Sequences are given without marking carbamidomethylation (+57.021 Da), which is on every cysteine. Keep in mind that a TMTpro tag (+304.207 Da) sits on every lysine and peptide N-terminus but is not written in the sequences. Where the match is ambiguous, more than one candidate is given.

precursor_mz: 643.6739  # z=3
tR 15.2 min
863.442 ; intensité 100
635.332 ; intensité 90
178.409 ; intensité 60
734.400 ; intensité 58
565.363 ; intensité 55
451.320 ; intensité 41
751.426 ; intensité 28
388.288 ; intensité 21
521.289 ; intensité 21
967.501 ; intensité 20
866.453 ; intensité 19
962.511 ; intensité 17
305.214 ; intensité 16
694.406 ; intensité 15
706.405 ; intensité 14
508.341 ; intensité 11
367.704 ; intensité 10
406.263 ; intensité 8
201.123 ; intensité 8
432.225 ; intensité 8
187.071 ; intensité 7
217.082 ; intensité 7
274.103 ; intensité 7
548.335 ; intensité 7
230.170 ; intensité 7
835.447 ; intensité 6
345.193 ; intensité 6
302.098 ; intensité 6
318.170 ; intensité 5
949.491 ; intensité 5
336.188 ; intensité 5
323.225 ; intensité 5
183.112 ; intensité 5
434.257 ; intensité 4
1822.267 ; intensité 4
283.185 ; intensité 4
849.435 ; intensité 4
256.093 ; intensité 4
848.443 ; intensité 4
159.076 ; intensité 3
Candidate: TDNVEVTDGENK 0.99
Chemical formula: C68[13C]14H135N17[15N]4O31; Cleavages seen: 11 of 11
Marked peaks: 159.076: int. GE-CO | 183.112: int. VT-H2O | 187.071: int. GE | 201.123: int. VT | 217.082: int. TD | 256.093: int. TDG-H2O | 274.103: int. TDG | 283.185: y2 2+ | 302.098: int. DGE | 305.214: cleaved tag | 367.704: y4-NH3 2+ | 406.263: b1 | 451.320: y1 | 521.289: b2 | 548.335: y2-NH3 | 565.363: y2 | 635.332: b3 | 694.406: y3 | 706.405: a4 | 734.400: b4 | 751.426: y4 | 835.447: a5 | 848.443: y5-H2O | 863.442: b5 | 866.453: y5 | 949.491: y6-H2O | 962.511: b6 | 967.501: y6

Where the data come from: The sample analysed here came from Homo sapiens. The sample: strain: HCT116; material: cell lysate; extract: soluble fraction after 48-58 °C heat gradient; multiplexed treatments: water control, O-acetyl-ADP-ribose, ADP-ribose, nicotinamide, NAD, AMP (1 mM each). The proteins had been digested by trypsin. Tandem mass spectra were obtained on Orbitrap Fusion Lumos by means of HCD fragmentation.